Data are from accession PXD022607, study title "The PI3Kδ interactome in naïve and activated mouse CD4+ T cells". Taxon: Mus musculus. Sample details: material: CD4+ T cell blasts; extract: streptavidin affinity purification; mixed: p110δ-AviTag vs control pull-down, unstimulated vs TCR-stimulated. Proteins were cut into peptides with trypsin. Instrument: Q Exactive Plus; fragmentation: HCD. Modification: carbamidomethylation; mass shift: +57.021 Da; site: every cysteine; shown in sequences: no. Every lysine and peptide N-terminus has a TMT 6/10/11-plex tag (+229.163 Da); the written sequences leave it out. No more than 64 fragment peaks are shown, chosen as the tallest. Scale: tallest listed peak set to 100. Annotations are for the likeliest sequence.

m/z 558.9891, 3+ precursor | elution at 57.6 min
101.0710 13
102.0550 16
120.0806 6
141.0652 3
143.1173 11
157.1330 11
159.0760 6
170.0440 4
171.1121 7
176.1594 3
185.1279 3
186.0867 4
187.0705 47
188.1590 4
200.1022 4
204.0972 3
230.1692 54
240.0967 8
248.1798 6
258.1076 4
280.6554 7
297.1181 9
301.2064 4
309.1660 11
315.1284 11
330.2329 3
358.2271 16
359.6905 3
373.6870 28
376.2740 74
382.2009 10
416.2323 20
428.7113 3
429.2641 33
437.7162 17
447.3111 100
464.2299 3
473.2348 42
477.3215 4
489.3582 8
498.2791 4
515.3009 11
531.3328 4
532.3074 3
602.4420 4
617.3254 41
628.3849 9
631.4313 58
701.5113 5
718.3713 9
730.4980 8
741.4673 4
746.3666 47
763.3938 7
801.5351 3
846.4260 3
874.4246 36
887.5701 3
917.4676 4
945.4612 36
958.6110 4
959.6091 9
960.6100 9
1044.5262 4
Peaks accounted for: 376.2740 is y1, 447.3111 is y2, 631.4313 is y4, 730.4980 is y5, 801.5351 is y6, 358.2271 is b1, 429.2641 is b2, 617.3254 is b4, 746.3666 is b5, 874.4246 is b6, 945.4612 is b7, 1044.5262 is b8, 330.2329 is a1, 532.3074 is a3, 718.3713 is a5, 846.4260 is a6, 917.4676 is a7, 143.1173 is internal AV-CO, 157.1330 is internal AL-CO, 159.0760 is internal GE-CO, 171.1121 is internal AV, 185.1279 is internal AL, 187.0705 is internal GE, 200.1022 is internal QA, 240.0967 is internal EQ-H2O, 258.1076 is internal EQ, 297.1181 is internal GEQ-H2O, 315.1284 is internal GEQ, 101.0710 is immonium Q, 102.0550 is immonium E, 230.1692 is intact tag
Top hit: QAMGEQAVALAK [99%]
Modifications: only the fixed ones | Monoisotopic mass: 1673.9540 Da | Precursor mass error: -5.1 ppm | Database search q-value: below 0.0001 | Protein's organism: Mus musculus | Stretches of unproven order: M3-G4, A9-L10